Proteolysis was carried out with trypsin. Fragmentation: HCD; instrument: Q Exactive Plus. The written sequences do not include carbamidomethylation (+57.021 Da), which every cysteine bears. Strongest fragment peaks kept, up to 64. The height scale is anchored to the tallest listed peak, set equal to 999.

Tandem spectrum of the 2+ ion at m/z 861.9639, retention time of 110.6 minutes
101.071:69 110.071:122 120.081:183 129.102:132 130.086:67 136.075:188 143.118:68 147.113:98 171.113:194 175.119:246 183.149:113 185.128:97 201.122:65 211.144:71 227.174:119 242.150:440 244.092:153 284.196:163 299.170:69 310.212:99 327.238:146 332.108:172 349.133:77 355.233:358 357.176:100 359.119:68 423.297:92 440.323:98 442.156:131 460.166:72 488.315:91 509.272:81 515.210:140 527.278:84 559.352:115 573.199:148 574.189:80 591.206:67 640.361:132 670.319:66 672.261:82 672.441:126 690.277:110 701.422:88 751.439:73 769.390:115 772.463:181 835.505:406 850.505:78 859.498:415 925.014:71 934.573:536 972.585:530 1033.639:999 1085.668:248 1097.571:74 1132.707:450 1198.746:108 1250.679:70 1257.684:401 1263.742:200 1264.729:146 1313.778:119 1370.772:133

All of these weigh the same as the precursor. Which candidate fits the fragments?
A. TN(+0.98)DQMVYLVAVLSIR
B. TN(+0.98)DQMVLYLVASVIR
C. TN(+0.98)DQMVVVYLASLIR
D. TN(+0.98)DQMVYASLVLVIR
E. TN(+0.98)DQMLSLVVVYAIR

Select C (TN(+0.98)DQMVVVYLASLIR).

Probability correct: 0.98
Ion assignments:
- 175.12: y1
- 488.32: y4
- 559.35: y5
- 672.44: y6
- 835.51: y7
- 934.57: y8
- 1033.64: y9
- 1132.71: y10
- 1263.74: y11
- 332.11: b3
- 460.17: b4
- 591.21: b5
- 690.28: b6
- 442.16: b4-18
- 573.20: b5-18
- 574.19: b5-17
- 672.26: b6-18
- 359.12: internal N(+0.98)DQ
- 101.07: imm Q
- 136.08: imm Y